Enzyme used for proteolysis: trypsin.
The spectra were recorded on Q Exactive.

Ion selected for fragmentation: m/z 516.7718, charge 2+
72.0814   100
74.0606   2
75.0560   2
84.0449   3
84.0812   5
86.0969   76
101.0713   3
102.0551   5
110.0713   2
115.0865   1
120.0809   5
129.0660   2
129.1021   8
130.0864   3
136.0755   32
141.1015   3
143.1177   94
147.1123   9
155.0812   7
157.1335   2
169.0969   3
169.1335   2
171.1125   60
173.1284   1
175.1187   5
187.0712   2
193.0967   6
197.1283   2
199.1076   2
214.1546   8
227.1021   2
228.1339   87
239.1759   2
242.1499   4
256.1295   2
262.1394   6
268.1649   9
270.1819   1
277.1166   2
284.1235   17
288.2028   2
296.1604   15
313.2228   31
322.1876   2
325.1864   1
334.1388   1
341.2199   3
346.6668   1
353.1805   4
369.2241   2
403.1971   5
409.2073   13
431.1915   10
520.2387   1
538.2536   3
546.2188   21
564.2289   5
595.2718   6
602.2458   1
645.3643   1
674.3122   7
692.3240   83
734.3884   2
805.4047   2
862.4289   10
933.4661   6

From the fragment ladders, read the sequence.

The precursor ion at m/z 516.7718 carries charge 2+, so its neutral mass is 1031.529 Da.

y ladder, read from the C-terminal end, beginning with water plus a proton (19.018):
y1 147.1123: +128.0945 = K
y2 262.1394: +115.0271 = D
y3 409.2073: +147.0679 = F
y4 538.2536: +129.0463 = E
y5 595.2718: +57.0182 = G
y6 692.3240: +97.0522 = P
y7 805.4047: +113.0807 = L/I
y8 862.4289: +57.0242 = G
y9 933.4661: +71.0372 = A
Interval from the last y ion to the full peptide (MH+): 99.07 = V

The b ions, taken from the N-terminus, build up from a proton (1.007):
b2 171.1125: +170.1052 = a gap consistent with A + V, or G + L/I
b3 228.1339: +57.0214 = G
b4 341.2199: +113.0860 = L/I

The match is the peptide VAGIPGEFDK. Its calculated mass is 1031.529 Da. Note that the steps do not separate L from I.

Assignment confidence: 99%
Fragment assignments: 72.0814 [imm(V)] | 84.0449 [imm(E-18)] | 84.0812 [imm(K-17)] | 86.0969 [imm(L/I)] | 101.0713 [int. AG-28] | 102.0551 [imm(E)] | 120.0809 [imm(F)] | 129.0660 [int. AG] | 129.1021 [y1-18] | 130.0864 [y1-17] | 143.1177 [a2] | 147.1123 [y1] | 155.0812 [int. PG] | 171.1125 [b2] | 187.0712 [int. GE] | 228.1339 [b3] | 242.1499 [int. AGI] | 262.1394 [y2] | 268.1649 [int. GIP] | 277.1166 [int. EF] | 284.1235 [int. PGE] | 313.2228 [a4] | 325.1864 [int. GIPG] | 334.1388 [int. GEF] | 341.2199 [b4] | 346.6668 [y6^2] | 409.2073 [y3] | 431.1915 [int. PGEF] | 520.2387 [y4-18] | 538.2536 [y4] | 546.2188 [int. PGEFD] | 595.2718 [y5] | 674.3122 [y6-18] | 692.3240 [y6] | 805.4047 [y7] | 862.4289 [y8] | 933.4661 [y9]